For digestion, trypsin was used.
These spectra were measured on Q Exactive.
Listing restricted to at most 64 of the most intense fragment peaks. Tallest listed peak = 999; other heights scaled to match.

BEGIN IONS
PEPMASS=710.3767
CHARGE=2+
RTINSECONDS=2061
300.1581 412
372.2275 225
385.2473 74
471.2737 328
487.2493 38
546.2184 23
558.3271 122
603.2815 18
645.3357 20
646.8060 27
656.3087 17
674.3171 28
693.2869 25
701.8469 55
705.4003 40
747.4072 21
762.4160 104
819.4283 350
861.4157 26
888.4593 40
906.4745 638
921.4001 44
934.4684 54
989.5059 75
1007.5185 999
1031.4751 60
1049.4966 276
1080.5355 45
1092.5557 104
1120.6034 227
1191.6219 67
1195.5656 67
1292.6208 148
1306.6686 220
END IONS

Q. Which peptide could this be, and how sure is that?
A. IGEITSGGFSPNLK, probability 99%

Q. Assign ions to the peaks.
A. 558.3271 = y5+; 705.4003 = y6+; 762.4160 = y7+; 906.4745 = y9+; 1007.5185 = y10+; 1120.6034 = y11+; 1306.6686 = y13+; 300.1581 = b3+; 888.4593 = y9-H2O+; 989.5059 = y10-H2O+
Probably co-isolated: KPDFDAFIDPQK (2+, m/z 710.86): 372.2275 = y3+; 487.2493 = y4+; 603.2815 = b5+; 674.3171 = b6+; 747.4072 = y6+; 934.4684 = b8+; 1049.4966 = b9+; 1080.5355 = y9+; 1195.5656 = y10+; 1292.6208 = y11+